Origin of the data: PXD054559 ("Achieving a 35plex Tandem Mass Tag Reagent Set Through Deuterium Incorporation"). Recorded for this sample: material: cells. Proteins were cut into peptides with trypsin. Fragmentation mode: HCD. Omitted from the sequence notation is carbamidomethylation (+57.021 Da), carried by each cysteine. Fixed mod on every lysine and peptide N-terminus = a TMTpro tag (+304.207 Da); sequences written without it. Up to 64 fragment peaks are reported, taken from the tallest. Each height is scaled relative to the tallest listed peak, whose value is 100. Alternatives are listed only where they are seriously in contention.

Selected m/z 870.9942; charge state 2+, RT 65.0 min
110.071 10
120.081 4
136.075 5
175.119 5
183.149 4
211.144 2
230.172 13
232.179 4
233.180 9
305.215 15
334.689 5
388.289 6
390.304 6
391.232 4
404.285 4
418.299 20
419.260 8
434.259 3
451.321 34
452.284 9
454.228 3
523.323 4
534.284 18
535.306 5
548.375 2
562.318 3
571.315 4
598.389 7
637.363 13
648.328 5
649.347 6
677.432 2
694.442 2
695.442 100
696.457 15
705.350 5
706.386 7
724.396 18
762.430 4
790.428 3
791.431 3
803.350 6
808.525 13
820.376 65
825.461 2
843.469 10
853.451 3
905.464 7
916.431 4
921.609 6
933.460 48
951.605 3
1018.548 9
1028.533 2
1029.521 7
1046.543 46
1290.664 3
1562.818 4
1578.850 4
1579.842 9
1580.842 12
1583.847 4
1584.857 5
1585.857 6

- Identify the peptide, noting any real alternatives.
  - NDNGDLLPFK (99%)

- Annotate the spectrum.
  120.081  F immonium
183.149  int LP-CO
211.144  int LP
305.215  whole tag
419.260  b1
451.321  y1
534.284  b2
598.389  y2
648.328  b3
677.432  y3-H2O
695.442  y3
705.350  b4
803.350  b5-NH3
808.525  y4
820.376  b5
905.464  a6
916.431  b6-NH3
921.609  y5
933.460  b6
1018.548  a7
1028.533  b7-H2O
1029.521  b7-NH3
1046.543  b7
1290.664  b9